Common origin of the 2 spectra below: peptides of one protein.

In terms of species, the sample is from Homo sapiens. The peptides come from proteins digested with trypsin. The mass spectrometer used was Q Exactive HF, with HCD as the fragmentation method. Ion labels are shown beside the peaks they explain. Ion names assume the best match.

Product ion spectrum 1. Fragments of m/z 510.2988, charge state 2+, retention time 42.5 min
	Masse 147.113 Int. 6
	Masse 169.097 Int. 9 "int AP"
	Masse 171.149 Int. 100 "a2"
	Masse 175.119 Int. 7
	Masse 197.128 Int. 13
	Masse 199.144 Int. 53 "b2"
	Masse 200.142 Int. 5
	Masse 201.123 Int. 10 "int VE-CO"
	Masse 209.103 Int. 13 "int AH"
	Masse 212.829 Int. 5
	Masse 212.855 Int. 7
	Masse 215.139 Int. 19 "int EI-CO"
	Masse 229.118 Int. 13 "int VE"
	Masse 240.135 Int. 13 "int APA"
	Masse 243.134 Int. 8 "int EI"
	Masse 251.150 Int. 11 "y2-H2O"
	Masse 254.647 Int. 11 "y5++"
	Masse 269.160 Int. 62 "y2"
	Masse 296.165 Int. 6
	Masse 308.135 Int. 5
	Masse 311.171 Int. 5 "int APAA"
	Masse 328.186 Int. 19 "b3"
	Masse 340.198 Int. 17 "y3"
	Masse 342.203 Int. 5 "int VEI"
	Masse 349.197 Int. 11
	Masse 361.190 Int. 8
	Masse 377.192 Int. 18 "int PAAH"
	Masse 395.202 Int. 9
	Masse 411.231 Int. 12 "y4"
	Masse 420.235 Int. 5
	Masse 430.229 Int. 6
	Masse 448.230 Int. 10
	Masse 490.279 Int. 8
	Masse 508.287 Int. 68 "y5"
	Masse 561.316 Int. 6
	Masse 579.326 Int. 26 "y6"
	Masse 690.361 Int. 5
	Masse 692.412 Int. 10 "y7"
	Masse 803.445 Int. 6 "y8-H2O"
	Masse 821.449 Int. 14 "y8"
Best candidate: VVEIAPAAHL (very high, 99%)

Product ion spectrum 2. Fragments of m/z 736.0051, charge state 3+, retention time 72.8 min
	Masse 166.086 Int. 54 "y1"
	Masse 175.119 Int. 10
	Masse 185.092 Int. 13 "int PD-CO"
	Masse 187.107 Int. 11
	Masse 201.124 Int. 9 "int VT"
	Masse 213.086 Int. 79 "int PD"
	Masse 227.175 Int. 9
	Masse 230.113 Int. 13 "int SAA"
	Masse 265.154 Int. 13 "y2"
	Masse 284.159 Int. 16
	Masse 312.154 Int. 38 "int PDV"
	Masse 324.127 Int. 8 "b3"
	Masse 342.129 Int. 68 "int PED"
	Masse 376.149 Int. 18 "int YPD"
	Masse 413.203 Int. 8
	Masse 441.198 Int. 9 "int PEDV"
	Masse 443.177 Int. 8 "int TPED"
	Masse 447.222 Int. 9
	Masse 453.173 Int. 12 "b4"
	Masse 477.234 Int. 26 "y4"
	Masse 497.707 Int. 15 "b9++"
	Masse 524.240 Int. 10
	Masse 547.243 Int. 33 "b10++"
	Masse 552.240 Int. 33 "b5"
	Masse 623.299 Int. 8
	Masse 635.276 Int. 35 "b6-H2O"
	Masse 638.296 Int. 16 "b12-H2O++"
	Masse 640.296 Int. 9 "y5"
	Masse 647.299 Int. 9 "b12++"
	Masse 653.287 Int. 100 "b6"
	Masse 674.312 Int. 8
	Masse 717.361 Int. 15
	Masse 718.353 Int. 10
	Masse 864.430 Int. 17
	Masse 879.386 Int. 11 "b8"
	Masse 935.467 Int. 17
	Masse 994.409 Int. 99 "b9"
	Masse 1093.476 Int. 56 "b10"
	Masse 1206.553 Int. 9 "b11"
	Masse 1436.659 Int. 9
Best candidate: HGEEVTPEDVLSAAMYPDVF (very high, 99%)

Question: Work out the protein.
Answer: Pyruvate carboxylase, mitochondrial (PC, P11498).

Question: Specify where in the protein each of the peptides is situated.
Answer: VVEIAPAAHL (274-283), HGEEVTPEDVLSAAMYPDVF (998-1017).

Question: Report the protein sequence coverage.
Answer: 30 of 1178 residues (3%).